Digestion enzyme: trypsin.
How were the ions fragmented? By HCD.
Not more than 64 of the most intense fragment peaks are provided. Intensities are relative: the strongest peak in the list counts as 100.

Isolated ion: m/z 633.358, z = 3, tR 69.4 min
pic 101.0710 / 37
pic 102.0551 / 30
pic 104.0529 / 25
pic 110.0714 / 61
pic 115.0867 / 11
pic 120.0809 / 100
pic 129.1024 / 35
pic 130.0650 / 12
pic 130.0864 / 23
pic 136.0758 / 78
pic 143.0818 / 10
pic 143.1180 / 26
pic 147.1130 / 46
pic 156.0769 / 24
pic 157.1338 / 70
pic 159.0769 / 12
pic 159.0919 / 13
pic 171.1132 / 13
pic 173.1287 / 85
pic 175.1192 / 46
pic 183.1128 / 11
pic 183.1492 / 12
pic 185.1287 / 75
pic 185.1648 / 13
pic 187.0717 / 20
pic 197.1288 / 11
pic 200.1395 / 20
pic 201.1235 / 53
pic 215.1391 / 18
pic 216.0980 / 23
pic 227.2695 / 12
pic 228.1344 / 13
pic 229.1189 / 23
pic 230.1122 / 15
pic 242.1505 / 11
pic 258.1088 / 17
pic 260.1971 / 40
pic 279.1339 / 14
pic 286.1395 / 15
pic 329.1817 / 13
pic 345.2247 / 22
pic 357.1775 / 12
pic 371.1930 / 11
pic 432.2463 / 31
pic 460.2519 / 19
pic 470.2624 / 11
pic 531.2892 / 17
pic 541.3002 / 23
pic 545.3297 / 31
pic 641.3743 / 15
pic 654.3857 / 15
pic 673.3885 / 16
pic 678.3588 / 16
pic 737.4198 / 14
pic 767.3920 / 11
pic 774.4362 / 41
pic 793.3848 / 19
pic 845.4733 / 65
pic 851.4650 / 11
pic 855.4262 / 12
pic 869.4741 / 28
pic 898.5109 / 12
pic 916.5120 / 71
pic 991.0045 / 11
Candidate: LAVGEALTNIAATQIGDIK 99%
Modified residues: none | Elemental formula: C83H144N22O28 | Monoisotopic mass: 1897.0520 Da | Matched intensity: 46% | Bonds covered: 13 of 18 | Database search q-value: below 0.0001 | Observed mass: 1897.052 Da | Residues the ladder does not order: L1-A2, V3-E5, T8-N9, G16-D17
Peak assignments: 101.0710 immonium Q, 102.0551 immonium E, 129.1024 y1-18, 130.0864 y1-17, 147.1130 y1, 157.1338 a2, 185.1287 b2, 228.1344 AVG internal, 258.1088 GEA internal, 260.1971 y2, 286.1395 VGE internal, 329.1817 LTN internal, 357.1775 AVGE internal, 371.1930 GEAL internal, 432.2463 y4, 470.2624 b5, 541.3002 b6, 545.3297 y5, 654.3857 b7, 673.3885 y6, 737.4198 b8-18, 774.4362 y7, 845.4733 y8, 851.4650 b9-18, 869.4741 b9, 916.5120 y9